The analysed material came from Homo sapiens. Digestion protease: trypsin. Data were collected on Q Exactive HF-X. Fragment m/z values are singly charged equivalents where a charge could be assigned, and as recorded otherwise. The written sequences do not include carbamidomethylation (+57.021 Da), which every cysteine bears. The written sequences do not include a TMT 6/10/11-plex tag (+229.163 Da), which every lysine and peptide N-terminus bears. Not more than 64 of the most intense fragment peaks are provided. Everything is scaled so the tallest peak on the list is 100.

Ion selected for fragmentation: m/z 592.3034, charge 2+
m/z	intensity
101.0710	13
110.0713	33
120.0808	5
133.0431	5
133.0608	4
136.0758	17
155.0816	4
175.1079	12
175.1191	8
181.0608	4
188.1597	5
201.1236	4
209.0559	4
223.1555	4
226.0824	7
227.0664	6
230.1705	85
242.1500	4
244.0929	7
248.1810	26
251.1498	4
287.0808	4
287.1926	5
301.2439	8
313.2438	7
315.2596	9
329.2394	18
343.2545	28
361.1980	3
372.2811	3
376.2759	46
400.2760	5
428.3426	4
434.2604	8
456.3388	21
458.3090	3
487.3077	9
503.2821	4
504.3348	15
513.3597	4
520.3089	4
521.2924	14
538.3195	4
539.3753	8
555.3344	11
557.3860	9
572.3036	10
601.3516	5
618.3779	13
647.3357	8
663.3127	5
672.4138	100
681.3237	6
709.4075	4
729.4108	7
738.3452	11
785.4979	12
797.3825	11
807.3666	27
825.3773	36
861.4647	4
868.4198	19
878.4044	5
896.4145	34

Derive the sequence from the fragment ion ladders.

The precursor is at m/z 592.3034, its charge is 2+, and its neutral mass is 1182.592 Da.

Start at 19.018 (water plus a proton) and follow the y series from the C-terminus:
y? 175.1079: +156.0901 = tentatively R, or G + V, order unknown
y? 503.2821: +328.1742 = a gap that this step does not resolve
y? 663.3127: +160.0306 = C(+57.02)
Last y ion to whole peptide (MH+): 520.29 = tentatively Q + Y, after taking off the terminal +229.16, order unknown

Take a proton (1.007) as the start and read the b series from the N-terminus:
b1 287.1926: +286.1853 = G with the terminal +229.16
b2 434.2604: +147.0678 = F
b3 521.2924: +87.0320 = S
b4 681.3237: +160.0313 = C(+57.02)
b5 738.3452: +57.0215 = G
b6 825.3773: +87.0321 = S
b7 896.4145: +71.0372 = A
Delta (MH+ - H2O - last b): 269.17 = tentatively L/I + R, order unknown

Joining the ladders at b 896.4145 and y 175.1079: 113.08 = L/I

Partial sequence: GFSCGSAL<gap 156.0901>. L stands for leucine or isoleucine, which have the same mass.

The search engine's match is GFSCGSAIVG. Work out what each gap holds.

- VG: calculated 156.090, observed 156.0901
The whole peptide comes to 1182.591 Da, against 1182.592 measured.

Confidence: firm, 99%
What each peak is: 175.1079: y2; 503.2821: y6; 663.3127: y7; 287.1926: b1; 434.2604: b2; 521.2924: b3; 681.3237: b4; 738.3452: b5; 825.3773: b6; 896.4145: b7; 807.3666: b6-H2O; 878.4044: b7-H2O; 797.3825: a6; 868.4198: a7; 120.0808: Imm-F; 133.0431: Imm-C(cam); 230.1705: tag ion